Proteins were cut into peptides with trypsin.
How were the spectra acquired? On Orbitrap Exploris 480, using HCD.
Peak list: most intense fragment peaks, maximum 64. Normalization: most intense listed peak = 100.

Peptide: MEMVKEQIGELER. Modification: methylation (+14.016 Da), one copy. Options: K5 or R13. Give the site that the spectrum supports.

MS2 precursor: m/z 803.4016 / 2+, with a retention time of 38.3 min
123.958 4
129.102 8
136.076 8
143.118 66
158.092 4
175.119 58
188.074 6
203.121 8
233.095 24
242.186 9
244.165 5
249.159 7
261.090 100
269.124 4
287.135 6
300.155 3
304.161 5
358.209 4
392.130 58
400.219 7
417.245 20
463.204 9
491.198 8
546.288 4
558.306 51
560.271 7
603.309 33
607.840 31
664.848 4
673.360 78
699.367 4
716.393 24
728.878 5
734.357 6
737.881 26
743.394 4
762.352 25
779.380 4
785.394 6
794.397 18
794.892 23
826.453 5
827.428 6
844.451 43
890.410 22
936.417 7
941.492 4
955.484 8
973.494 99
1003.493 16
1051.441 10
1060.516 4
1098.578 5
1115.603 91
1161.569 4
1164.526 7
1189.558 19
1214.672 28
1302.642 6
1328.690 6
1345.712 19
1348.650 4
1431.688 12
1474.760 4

The modification is on K5: MEMVK(me)EQIGELER. y1 at 175.119, y7 at 844.451 and y8 at 973.494 can be matched with the modification on K5, but not with it on R13.

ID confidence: 0.90
Annotated peaks: 261.090: b2 | 973.494: y8 | 1115.603: y9 | 673.360: y11(2+) | 175.119: y1 | 392.130: b3 | 558.306: y9(2+) | 844.451: y7 | 603.309: y5 | 607.840: y10(2+) | 1214.672: y10 | 737.881: y12(2+) | 762.352: b6 | 716.393: y6 | 233.095: a2 | 794.892: p-17(2+) | 890.410: b7 | 417.245: y3 | 1345.712: y11 | 1189.558: b10 | 794.397: p-18(2+) | 1003.493: b8 | 1431.688: b12 | 242.186: int. VK(me) | 463.204: a4 | 491.198: b4 | 955.484: y8-18 | 400.219: y3-17 | 827.428: y7-17 | 287.135: y2-17 | 1302.642: b11 | 1328.690: y11-17 | 734.357: a6 | 1098.578: y9-17 | 304.161: y2 | 728.878: y12-18(2+) | 1474.760: y12 | 158.092: y1-17 | 1060.516: b9 | 546.288: y4 | 699.367: y6-17 | 664.848: y11-17(2+) | 1161.569: a10 | 300.155: int. IGE